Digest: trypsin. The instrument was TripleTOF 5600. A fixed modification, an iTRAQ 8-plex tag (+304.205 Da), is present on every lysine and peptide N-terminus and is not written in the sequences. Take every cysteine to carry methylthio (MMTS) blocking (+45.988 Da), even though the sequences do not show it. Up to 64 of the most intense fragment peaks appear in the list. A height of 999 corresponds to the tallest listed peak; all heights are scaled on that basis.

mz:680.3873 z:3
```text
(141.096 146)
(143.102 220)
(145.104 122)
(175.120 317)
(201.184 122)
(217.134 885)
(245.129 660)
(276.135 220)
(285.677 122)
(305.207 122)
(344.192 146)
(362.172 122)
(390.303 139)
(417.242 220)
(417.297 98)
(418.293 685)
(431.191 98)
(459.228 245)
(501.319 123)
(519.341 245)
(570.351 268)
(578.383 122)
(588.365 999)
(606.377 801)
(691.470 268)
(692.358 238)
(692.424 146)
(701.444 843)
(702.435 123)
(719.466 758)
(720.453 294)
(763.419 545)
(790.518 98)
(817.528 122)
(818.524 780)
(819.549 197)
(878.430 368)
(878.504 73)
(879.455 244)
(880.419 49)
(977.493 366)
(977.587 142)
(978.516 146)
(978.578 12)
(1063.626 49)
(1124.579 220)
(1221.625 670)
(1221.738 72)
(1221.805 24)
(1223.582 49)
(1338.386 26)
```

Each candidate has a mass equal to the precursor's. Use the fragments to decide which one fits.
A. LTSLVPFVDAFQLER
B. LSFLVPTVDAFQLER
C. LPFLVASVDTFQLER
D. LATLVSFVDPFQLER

Option A: LTSLVPFVDAFQLER. Counting the matched b and y ions gives 12 for A, 6 for B, 3 for C and 3 for D.

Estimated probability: 99%
Ion assignments:
  175.120 y1
  217.134 int PF-CO
  245.129 int PF
  276.135 int FQ
  362.172 int FVD
  390.303 a1
  417.242 y3
  418.293 b1
  519.341 b2
  578.383 a3
  588.365 b3-H2O
  606.377 b3
  701.444 b4-H2O
  719.466 b4
  763.419 y6
  818.524 b5
  878.430 y7
  977.493 y8
  1124.579 y9
  1221.625 y10